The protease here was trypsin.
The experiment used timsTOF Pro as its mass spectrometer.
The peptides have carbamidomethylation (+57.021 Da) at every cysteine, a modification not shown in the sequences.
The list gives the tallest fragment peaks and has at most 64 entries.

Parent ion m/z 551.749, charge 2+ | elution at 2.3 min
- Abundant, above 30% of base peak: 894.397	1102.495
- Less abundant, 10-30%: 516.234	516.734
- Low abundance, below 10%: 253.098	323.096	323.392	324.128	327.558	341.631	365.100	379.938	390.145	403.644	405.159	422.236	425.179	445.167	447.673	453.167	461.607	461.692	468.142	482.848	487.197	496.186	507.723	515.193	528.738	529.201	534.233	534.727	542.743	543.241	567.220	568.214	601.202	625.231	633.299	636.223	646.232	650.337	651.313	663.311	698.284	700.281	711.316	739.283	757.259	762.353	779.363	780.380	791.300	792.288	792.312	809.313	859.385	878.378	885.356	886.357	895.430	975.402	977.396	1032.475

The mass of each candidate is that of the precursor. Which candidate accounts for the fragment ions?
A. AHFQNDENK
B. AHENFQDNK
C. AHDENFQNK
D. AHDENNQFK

It is D, AHDENNQFK. b and y ions matched in the spectrum: 2 for A, 3 for B, 7 for C and 10 for D.

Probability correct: 99%
Ions assigned: y3 at 422.236, y5 at 650.337, y6 at 779.363, y7 at 894.397, y8++ at 516.234, b3 at 324.128, b4 at 453.167, b5 at 567.220, b7 at 809.313, b7++ at 405.159, y5-NH3 at 633.299, y6-NH3 at 762.353, y8-NH3++ at 507.723, b7-H2O at 791.300, b7-NH3 at 792.288, a4 at 425.179, p-H2O++ at 542.743, p-NH3++ at 543.241